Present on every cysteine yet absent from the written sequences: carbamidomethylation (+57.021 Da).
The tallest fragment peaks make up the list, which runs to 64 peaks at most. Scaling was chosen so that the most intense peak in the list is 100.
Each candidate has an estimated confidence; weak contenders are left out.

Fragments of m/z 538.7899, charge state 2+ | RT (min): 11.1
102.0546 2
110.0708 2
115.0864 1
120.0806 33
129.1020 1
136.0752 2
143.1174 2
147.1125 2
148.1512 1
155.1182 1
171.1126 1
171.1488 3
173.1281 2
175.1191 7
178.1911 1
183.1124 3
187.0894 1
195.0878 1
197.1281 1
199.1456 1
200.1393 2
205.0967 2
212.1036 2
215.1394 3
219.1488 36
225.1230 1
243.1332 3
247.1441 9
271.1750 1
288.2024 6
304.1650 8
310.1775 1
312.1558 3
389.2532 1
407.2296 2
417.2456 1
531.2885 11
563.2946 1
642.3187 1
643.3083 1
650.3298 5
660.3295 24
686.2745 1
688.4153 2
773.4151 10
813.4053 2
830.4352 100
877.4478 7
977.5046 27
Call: VFGLENELR
Posterior probability: 0.99
Modifications: none; Molecular formula: C48H77N13O15; Error: -0.9 ppm; Matched intensity: 85%; Bonds covered: 8 of 8; Observed mass: 1075.565 Da; Residues whose order the peaks leave open: none
Fragment annotation: y7 830.4352, a2 219.1488, F immonium 120.0806, y8 977.5046, b6 660.3295, y4 531.2885, y6 773.4151, b2 247.1441, b3 304.1650, y1 175.1191, y2 288.2024, internal LE-CO 215.1394, internal LE 243.1332, internal FG 205.0967, internal GL-CO 143.1174, y7-NH3 813.4053, E immonium 102.0546, b4 417.2456, internal LE-H2O 225.1230, b6-NH3 643.3083, b6-H2O 642.3187, y2-NH3 271.1750, internal GL 171.1126, a4 389.2532

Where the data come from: Conditions of this sample: material: cells. Digested with trypsin. Data were collected on Orbitrap Fusion Lumos.